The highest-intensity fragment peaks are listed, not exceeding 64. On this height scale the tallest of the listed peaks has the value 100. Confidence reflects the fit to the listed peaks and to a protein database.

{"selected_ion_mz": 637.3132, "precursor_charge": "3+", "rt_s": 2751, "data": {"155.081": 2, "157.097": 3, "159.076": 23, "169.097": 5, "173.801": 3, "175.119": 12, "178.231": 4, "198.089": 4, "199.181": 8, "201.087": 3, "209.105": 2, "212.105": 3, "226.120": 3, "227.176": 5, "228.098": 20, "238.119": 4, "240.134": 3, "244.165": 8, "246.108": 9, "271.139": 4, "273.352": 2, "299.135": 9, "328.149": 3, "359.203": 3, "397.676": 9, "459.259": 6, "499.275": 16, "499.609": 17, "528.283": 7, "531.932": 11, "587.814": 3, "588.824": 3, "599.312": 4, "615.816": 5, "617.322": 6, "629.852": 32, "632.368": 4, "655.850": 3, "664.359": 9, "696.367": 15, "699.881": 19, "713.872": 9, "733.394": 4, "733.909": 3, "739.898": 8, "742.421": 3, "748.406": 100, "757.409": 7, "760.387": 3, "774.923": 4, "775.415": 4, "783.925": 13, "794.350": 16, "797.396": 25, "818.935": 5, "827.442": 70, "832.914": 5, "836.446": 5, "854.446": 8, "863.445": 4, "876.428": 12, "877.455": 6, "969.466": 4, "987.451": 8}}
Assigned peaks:
175.119,y(1) +R
632.368,y(5)
629.852,y(10)++
797.396,y(13)++ +PAS(+79.97)
832.914,y(14)++ +A
876.428,y(15)++ +S
159.076,b(2) +SA
246.108,b(3) +S
664.359,y(11)-H3PO4++
699.881,y(12)-H3PO4++
748.406,y(13)-H3PO4++
783.925,y(14)-H3PO4++
827.442,y(15)-H3PO4++
228.098,b(3)-H2O
299.135,b(4)-H2O
169.097,AP internal
240.134,APA internal
Top candidate: SASAPAS(+79.97)PREMISLKER - 0.99
Theoretical neutral mass: 1908.9129 Da
Explained intensity: 57%
Backbone bonds with an ion: 6 of 16
Organism: Mus musculus
Observed mass: 1908.918 Da
Residues whose order the peaks leave open: S1-A2, P5-S7, P8-I12, S13-E16

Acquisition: The specimen is from Mus musculus. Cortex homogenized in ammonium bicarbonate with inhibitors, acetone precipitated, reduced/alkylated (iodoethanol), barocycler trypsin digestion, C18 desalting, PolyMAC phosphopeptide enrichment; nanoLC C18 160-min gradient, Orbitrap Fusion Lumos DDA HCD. The sample: strain: C57; material: sensorimotor cortex homogenate; treatment: monomeric alpha-synuclein (control); time: 3 months post-injection; extract: phosphopeptide enrichment (PolyMAC). The digesting enzyme was trypsin. Spectra from Orbitrap Fusion Lumos, fragmentation method HCD.